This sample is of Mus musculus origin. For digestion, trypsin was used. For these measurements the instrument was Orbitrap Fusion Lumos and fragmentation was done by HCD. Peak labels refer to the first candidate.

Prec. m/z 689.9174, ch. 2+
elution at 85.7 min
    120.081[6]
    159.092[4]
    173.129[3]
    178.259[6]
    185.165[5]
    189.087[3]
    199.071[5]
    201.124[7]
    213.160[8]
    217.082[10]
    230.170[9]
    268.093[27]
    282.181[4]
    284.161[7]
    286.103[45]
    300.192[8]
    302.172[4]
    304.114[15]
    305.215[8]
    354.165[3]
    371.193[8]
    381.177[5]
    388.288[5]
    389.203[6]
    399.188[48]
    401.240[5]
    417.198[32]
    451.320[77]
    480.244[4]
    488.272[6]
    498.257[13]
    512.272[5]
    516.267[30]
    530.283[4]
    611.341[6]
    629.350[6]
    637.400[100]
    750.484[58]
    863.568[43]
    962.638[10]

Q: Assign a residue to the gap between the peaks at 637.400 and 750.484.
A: Measured gap 113.084 versus residue mass 113.084: a match to leucine or isoleucine (L/I).

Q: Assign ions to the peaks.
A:
| m/z | ion |
|---|---|
| 159.092 | W immonium |
| 173.129 | internal-SL-CO |
| 185.165 | internal-LV-CO |
| 189.087 | a2 |
| 199.071 | b2-H2O |
| 201.124 | internal-SL |
| 213.160 | internal-LV |
| 217.082 | b2 |
| 282.181 | internal-SLV-H2O |
| 284.161 | internal-TSL-H2O |
| 286.103 | b3-H2O |
| 300.192 | internal-SLV |
| 302.172 | internal-TSL |
| 304.114 | b3 |
| 305.215 | tag ion |
| 389.203 | a4 |
| 399.188 | b4-H2O |
| 401.240 | internal-TSLV |
| 417.198 | b4 |
| 451.320 | y1 |
| 488.272 | a5 |
| 498.257 | b5-H2O |
| 516.267 | b5 |
| 611.341 | b6-H2O |
| 629.350 | b6 |
| 637.400 | y2 |
| 750.484 | y3 |
| 863.568 | y4 |
| 962.638 | y5 |

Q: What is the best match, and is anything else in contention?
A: DTSLVILWK(tmtpro)
Confidence in the match: 99%